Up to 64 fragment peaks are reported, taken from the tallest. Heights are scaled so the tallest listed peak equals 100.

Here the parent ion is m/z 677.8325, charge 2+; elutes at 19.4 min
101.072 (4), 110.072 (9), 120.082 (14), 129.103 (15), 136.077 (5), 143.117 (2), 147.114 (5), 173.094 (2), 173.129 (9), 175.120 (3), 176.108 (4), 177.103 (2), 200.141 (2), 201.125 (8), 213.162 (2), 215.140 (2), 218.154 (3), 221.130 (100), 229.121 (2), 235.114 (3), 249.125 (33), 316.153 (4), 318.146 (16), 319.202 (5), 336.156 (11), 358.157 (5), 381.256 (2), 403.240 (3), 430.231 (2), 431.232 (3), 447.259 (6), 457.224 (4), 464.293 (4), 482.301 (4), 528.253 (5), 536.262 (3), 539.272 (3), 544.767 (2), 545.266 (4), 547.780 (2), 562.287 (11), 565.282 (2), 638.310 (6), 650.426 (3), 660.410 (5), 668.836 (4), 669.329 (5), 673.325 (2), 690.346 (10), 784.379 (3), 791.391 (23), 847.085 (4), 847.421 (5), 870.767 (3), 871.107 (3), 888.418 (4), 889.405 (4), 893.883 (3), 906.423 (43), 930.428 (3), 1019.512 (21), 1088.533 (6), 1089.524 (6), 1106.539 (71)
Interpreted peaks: 147.114: y1 +K; 218.154: y2 +A; 319.202: y3 +T; 447.259: y4 +Q; 562.287: y5 +D; 690.346: y6 +Q; 791.391: y7 +T; 906.423: y8 +D; 1019.512: y9 +L; 1106.539: y10 +S; 249.125: b2 +TF; 336.156: b3 +S; 129.103: y1-H2O; 200.141: y2-H2O; 201.125: y2-NH3; 430.231: y4-NH3; 545.266: y5-NH3; 673.325: y6-NH3; 888.418: y8-H2O; 889.405: y8-NH3; 1088.533: y10-H2O; 1089.524: y10-NH3; 544.767: y10-H2O^2+; 318.146: b3-H2O; 431.232: b4-H2O; 221.130: a2; 668.836: parent-H2O^2+; 669.329: parent-NH3^2+; 173.094: internal-TA; 229.121: internal-LD; 316.153: internal-SLD; 101.072: immonium Q; 120.082: immonium F
Proposed peptides:
#1 TFSLDTQDQTAK (almost certain, 99%)
Calculated monoisotopic mass: 1353.6412 Da; Mass error: +6.8 ppm; Bonds covered: 10 of 11; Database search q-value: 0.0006; Measured neutral mass: 1353.650 Da

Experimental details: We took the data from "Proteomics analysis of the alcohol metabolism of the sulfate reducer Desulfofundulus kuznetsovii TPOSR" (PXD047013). The biological source of the sample is Desulfofundulus sp. TPOSR. Conditions of this sample: strain: TPOSR (DSM 110707); genome: GCF_011393055.1; material: cells; treatment: methanol (20 mM) as electron donor; time: mid-exponential phase. Proteolysis: trypsin. For these measurements the instrument was Orbitrap Exploris 480 and fragmentation was done by HCD.